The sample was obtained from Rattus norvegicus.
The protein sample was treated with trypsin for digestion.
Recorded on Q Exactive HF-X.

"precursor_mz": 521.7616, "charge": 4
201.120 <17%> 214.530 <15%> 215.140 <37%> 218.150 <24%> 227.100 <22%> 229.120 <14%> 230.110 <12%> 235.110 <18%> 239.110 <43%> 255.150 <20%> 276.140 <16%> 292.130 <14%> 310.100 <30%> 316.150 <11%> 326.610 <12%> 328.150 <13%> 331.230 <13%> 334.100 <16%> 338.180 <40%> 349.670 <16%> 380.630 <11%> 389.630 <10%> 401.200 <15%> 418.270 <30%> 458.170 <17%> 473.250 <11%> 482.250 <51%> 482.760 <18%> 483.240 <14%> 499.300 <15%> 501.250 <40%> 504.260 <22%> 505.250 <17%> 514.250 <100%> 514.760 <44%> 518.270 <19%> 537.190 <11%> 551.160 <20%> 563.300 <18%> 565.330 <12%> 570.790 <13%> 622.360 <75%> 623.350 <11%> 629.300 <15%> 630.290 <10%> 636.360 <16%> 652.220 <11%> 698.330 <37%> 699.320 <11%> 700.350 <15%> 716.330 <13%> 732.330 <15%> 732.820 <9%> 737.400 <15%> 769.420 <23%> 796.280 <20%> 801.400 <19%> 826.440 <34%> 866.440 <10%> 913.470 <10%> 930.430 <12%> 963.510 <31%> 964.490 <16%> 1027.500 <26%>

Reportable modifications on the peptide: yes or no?
Yes, the peptide has oxidation on M15.

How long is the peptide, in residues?
17 residues in total.

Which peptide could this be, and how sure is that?
HTVYQSVELPETHQM[+15.9949]LR
Certainty: high

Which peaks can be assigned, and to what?
514.25 = y8^2, 482.25 = y8-CH4SO^2, 239.11 = b2, 501.25 = b4, 338.18 = b3, 698.33 = b6-H2O, 1027.50 = y8, 801.40 = y6, 563.30 = y4, 505.25 = y8-H2O^2, 349.67 = b6-H2O^2, 629.30 = b5, 401.20 = y6^2, 737.40 = y6-CH4SO, 700.35 = y5, 483.24 = b4-H2O, 716.33 = b6, 328.15 = internal-PET, 570.79 = y9^2, 930.43 = y7, 316.15 = internal-SVE, 473.25 = a4, 866.44 = y7-CH4SO

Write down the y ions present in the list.
y4, y5, y6, y7, y8 and y9.